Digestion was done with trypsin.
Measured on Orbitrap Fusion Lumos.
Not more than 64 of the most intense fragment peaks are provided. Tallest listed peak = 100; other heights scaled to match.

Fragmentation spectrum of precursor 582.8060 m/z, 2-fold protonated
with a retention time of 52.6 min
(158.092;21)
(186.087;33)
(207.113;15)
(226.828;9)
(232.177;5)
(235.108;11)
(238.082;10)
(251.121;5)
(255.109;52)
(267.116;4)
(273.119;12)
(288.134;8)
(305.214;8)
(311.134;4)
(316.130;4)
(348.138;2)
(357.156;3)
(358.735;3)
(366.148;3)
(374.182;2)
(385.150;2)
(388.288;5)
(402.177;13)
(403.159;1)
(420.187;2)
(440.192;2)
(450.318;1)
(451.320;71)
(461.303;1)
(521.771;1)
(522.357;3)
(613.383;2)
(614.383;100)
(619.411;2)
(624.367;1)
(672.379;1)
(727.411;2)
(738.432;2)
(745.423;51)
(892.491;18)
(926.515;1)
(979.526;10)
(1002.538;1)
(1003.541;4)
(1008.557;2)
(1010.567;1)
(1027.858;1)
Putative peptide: NASFMYK[TMTpro]
Conf.: very high
Mass error: +0.4 ppm
Share of listed intensity explained: 82%
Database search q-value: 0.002
Protein match: Large ribosomal subunit assembly factor BipA (typA, Q6MRF0)
Residues: 63-69
Observed mass: 1163.597 Da
Residues the ladder does not order: N1-A2
Ions assigned:
m/z 158.092: a2
m/z 186.087: b2
m/z 207.113: int. SF-CO
m/z 235.108: int. SF
m/z 255.109: b3-H2O
m/z 273.119: b3
m/z 305.214: intact tag
m/z 348.138: int. SFM-H2O
m/z 366.148: int. SFM
m/z 402.177: b4-H2O
m/z 403.159: b4-NH3
m/z 420.187: b4
m/z 451.320: y1
m/z 614.383: y2
m/z 727.411: y3-H2O
m/z 745.423: y3
m/z 892.491: y4
m/z 979.526: y5